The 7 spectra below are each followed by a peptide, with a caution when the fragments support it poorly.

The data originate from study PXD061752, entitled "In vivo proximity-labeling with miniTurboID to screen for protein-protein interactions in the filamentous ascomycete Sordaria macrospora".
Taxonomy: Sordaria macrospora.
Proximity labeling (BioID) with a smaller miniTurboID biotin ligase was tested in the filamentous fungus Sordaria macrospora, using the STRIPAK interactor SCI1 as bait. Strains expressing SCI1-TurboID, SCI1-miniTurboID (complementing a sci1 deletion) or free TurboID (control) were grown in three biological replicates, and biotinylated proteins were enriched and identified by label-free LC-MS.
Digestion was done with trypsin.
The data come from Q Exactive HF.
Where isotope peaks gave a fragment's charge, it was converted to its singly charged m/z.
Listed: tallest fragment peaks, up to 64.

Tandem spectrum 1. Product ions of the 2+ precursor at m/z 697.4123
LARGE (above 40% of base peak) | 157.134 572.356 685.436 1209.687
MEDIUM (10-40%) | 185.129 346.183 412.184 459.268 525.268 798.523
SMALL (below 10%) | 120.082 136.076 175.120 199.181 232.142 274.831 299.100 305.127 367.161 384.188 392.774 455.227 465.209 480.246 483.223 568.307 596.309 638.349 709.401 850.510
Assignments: y(1) = 175.120, y(2) = 232.142, y(3) = 346.183, y(4) = 459.268, y(5) = 572.356, y(6) = 685.436, y(7) = 798.523, y(12) = 1209.687, b(2) = 185.129, b(6) = 483.223, b(7) = 596.309, b(8) = 709.401, b(6)-18 = 465.209, a(2) = 157.134, a(6) = 455.227, int(SD[-18.0106]GG) = 299.100
Match: ALSD[-18.0106]GGLLILLNGR
Conf.: 0.80
Could also be: ALS[-18.0106]DGGLLILLNGR - 0.10

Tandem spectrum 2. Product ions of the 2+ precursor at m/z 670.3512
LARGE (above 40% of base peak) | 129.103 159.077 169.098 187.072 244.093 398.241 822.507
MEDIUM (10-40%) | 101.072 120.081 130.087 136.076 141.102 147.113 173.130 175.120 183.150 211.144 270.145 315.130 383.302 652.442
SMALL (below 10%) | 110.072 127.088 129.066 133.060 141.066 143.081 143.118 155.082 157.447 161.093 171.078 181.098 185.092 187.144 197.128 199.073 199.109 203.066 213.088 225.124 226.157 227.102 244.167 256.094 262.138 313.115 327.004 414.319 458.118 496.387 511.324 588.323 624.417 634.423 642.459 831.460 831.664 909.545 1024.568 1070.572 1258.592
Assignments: y(1) = 147.113, y(2) = 244.167, y(4) = 398.241, y(5) = 511.324, y(6) = 624.417, y(8) = 822.507, y(9) = 909.545, y(10) = 1024.568, b(2) = 187.072, b(3) = 244.093, b(4) = 315.130, y(1)-18 = 129.103, y(1)-17 = 130.087, y(2)-18 = 226.157, a(2) = 159.077, int(AG-28) = 101.072, int(PG-28) = 127.088, int(AG) = 129.066, int(PG) = 155.082, int(PT-18) = 181.098, int(LP-28) = 183.150, int(SP) = 185.092, int(PT) = 199.109, int(DS) = 203.066, int(LP) = 211.144
Match: DAGADSPTILPGPK picked at isotope +1
Conf.: 0.99

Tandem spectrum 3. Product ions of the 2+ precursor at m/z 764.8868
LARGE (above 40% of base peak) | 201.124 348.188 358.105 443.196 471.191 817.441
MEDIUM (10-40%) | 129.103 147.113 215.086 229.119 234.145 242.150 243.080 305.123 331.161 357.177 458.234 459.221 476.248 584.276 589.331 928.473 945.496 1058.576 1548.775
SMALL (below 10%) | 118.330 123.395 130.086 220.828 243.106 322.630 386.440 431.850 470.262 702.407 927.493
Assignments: y(1) = 147.113, y(2) = 234.145, y(3) = 348.188, y(4) = 476.248, y(5) = 589.331, y(7) = 817.441, y(8) = 945.496, y(9) = 1058.576, b(2) = 243.080, b(3) = 358.105, b(4) = 471.191, b(5) = 584.276, y(1)-18 = 129.103, y(1)-17 = 130.086, y(3)-17 = 331.161, y(4)-18 = 458.234, y(4)-17 = 459.221, y(8)-18 = 927.493, y(8)-17 = 928.473, a(2) = 215.086, a(4) = 443.196, int(DI-28) = 201.124, int(DI) = 229.119, int(LQ) = 242.150, int(LQD) = 357.177, int(DILQ) = 470.262
Match: C[+39.9949]VDILQDILQNSK
Conf.: 0.75

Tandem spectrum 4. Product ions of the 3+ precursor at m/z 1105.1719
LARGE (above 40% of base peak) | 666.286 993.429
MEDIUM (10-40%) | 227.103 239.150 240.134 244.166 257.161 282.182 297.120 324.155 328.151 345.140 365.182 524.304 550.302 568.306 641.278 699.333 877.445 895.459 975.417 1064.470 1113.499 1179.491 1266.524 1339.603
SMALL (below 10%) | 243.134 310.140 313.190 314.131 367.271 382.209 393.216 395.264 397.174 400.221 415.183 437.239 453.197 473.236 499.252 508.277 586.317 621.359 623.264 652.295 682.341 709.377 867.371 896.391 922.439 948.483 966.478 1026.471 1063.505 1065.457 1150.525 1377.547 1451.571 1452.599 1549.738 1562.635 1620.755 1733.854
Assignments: y(2) = 244.166, y(6) = 666.286, y(9) = 993.429, y(10) = 1064.470, y(11) = 1179.491, y(12) = 1266.524, b(3) = 345.140, b(4) = 473.236, b(6) = 699.333, b(9) = 1026.471, b(10) = 1113.499, b(12) = 1339.603, b(14) = 1549.738, b(16) = 1733.854, y(3)-98 = 313.190, y(4)-98 = 400.221, y(6)-98 = 568.306, y(9)-98 = 895.459, y(9)-18 = 975.417, y(10)-98 = 966.478, y(13)-17 = 1377.547, y(15)-18 = 1562.635, int(PE) = 227.103, int(LE) = 243.134, int(QK) = 257.161, int(PLA) = 282.182, int(PET-18) = 310.140, int(PEP) = 324.155, int(PET) = 328.151, int(PLAL) = 395.264, int(PETS) = 415.183, int(PEPL) = 437.239, int(PEPE) = 453.197, int(PEPLA) = 508.277, int(PLALE) = 524.304, int(PEPLAL) = 621.359, int(PEPETS) = 641.278
Match: SEQKPEPETSPEPLALEGQSDAPTEPASS[+79.9663]PK
Conf.: 0.85
Could also be: SEQKPEPETSPEPLALEGQSDAPTEPAS[+79.9663]SPK - 0.10

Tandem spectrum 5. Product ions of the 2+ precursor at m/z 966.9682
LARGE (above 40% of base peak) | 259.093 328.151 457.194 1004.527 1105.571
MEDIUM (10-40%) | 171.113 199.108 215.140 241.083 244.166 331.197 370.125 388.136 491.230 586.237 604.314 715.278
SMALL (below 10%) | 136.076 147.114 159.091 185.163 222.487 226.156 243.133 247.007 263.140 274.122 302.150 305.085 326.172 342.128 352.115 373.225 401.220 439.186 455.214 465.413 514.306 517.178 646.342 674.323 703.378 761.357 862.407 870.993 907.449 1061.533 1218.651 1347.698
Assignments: y(1) = 147.114, y(2) = 244.166, y(3) = 331.197, y(4) = 491.230, y(5) = 604.314, y(6) = 703.378, y(9) = 1004.527, y(10) = 1105.571, y(11) = 1218.651, y(12) = 1347.698, b(2) = 199.108, b(3) = 328.151, b(4) = 457.194, b(5) = 586.237, b(6) = 715.278, y(2)-18 = 226.156, b(4)-18 = 439.186, a(2) = 171.113, int(IT) = 215.140, int(EE-18) = 241.083, int(IE) = 243.133, int(EE) = 259.093, int(LC[+57.0215]) = 274.122, int(PGF) = 302.150, int(EEE-18) = 370.125, int(EEE) = 388.136, int(PGFV) = 401.220, int(PGFVL) = 514.306, int(EEEE) = 517.178
Match: [+27.9949]-GIEEEEITPGFVLC[+57.0215]SPK
Conf.: 0.90

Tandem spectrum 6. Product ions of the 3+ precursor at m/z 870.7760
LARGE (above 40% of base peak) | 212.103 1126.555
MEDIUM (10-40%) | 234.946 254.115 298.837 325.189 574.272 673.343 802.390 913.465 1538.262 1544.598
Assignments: y(5) = 574.272, y(6) = 673.343, y(7) = 802.390, y(10) = 1126.555, y(15)^2+ = 913.465, b(3)-17 = 325.189, int(PN) = 212.103
Match: KVNVIDDLM[+15.9949]IYYPNIEVMGNPR picked at isotope +1
Conf.: 0.60

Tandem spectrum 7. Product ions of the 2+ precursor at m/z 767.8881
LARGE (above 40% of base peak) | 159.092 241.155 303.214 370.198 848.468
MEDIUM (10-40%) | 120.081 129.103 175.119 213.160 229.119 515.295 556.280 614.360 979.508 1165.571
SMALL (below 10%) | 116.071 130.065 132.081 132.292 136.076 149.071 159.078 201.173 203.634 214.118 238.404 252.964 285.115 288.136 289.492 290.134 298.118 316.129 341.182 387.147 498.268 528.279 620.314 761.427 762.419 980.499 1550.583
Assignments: y(1) = 175.119, y(2) = 303.214, y(4) = 515.295, y(5) = 614.360, y(6) = 761.427, y(7) = 848.468, y(8) = 979.508, y(9) = 1165.571, b(2) = 241.155, b(3) = 370.198, b(4) = 556.280, y(4)-17 = 498.268, a(2) = 213.160, a(4) = 528.279, int(VE) = 229.119, int(EW-28) = 288.136, int(EW-18) = 298.118, int(EW) = 316.129, int(PDK) = 341.182, imm F = 120.081, imm W = 159.092
Match: [+27.9949]-IVEWMSFVPDKR
Conf.: 0.90